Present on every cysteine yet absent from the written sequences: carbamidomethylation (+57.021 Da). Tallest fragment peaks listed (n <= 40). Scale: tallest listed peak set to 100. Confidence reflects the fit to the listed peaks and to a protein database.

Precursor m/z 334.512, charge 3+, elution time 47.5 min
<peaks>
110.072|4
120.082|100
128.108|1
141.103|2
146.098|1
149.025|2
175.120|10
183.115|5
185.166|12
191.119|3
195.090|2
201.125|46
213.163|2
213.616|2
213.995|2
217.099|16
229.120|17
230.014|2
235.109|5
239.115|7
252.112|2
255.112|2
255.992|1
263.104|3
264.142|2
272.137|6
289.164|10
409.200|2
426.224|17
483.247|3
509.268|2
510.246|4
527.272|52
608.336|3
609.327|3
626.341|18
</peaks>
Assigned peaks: 175.120 is y1 +R | 289.164 is y2 +N | 426.224 is y3 +H | 213.616 is y3^2 | 527.272 is y4 +T | 264.142 is y4^2 | 626.341 is y5 +V | 263.104 is b2 +FD | 272.137 is y2-17 | 409.200 is y3-17 | 510.246 is y4-17 | 608.336 is y5-18 | 235.109 is a2 | 183.115 is internal-VT-18 | 185.166 is internal-LV-28 | 201.125 is internal-VT | 213.163 is internal-LV | 229.120 is internal-DL | 239.115 is internal-TH | 252.112 is internal-HN | 110.072 is Imm-H | 120.082 is Imm-F
Candidate: FDLVTHNR (99%)
Modifications: none
Chemical formula: C44H68N14O13
Explained intensity: 88%
Organism: Homo sapiens
Neutral mass: 1000.514 Da

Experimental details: The biological source of the sample is Homo sapiens. Fragmentation = HCD.